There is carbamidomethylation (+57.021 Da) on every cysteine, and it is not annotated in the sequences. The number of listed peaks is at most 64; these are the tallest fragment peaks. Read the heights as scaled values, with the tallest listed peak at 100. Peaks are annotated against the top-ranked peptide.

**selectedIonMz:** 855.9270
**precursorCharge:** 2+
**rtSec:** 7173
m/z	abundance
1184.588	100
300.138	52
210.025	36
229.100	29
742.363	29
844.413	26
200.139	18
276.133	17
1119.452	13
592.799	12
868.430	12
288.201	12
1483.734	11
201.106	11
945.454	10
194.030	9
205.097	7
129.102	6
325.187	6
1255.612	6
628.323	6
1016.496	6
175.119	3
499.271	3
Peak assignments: 1184.588: y(11), 300.138: PMA internal, 229.100: PM internal, 742.363: y(14)++, 844.413: y(7), 200.139: a(2), 592.799: y(11)++, 288.201: y(2), 1483.734: y(14), 201.106: PM-CO internal, 945.454: y(8), 325.187: b(3), 1255.612: y(12), 628.323: y(12)++, 1016.496: y(9), 175.119: y(1), 499.271: y(4)-H2O
Candidates, best first:
1) NLPMAPAATPETNDIR (0.99)
Molecular formula: C72H119N21O25S
Precursor mass error: -0.7 ppm
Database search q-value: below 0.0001
From protein: Aquaglyceroporin (glpF, Q88NX7)
Position in protein: 261-276
Organism: Pseudomonas putida
Precursor neutral mass: 1709.839 Da

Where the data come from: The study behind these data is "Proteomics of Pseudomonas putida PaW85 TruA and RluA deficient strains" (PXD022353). The specimen is from Pseudomonas putida KT2440. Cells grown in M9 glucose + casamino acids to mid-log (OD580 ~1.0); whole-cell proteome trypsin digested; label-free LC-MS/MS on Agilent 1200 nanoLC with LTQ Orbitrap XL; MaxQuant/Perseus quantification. Sample details: strain: PaW85 (KT2440 isogenic); material: whole cells; genotype: wild type; medium: M9 glucose + casamino acids; time: mid-log phase. Protein digestion was performed with trypsin. Spectra were acquired on LTQ Orbitrap XL.